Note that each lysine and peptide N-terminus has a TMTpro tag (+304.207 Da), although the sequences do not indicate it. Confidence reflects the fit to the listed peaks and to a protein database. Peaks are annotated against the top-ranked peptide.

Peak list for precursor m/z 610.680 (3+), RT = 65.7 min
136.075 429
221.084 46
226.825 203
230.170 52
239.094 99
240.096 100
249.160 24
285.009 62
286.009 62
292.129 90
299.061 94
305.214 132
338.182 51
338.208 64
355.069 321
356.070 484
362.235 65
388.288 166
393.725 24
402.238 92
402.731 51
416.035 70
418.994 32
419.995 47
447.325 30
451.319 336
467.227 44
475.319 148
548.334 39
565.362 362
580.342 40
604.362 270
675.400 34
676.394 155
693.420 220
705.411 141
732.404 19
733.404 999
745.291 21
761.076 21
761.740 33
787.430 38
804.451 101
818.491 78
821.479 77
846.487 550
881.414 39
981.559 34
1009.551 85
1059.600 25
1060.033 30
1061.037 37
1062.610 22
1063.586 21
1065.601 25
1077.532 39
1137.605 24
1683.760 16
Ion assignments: {"y1": 451.319, "y2": 565.362, "y3": 693.420, "y4": 821.479, "b1": 362.235, "b2": 475.319, "b3": 604.362, "b4": 733.404, "b5": 846.487, "b6": 1009.551, "b7": 1137.605, "y2-NH3": 548.334, "y3-NH3": 676.394, "y4-NH3": 804.451, "y4-NH3(2+)": 402.731, "a2": 447.325, "a4": 705.411, "a5": 818.491, "a6": 981.559, "int. YQ": 292.129, "imm(Y)": 136.075, "intact tag": 305.214}
Possible sequences:
1. GLEELYQQNK - confident, 99%
Modifications: only the fixed ones | Molecular formula: C69[13C]14H134N16[15N]4O25 | Calculated monoisotopic mass: 1829.0180 Da | Bond coverage: 9 of 9 | From protein: Glutathione peroxidase (B9G79_15750, A0A1Z3NBU9)

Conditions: The analysed material came from Bdellovibrio bacteriovorus HD100. Proteins were subjected to digestion with trypsin. The mass spectrometer used for acquisition was Orbitrap Fusion Lumos.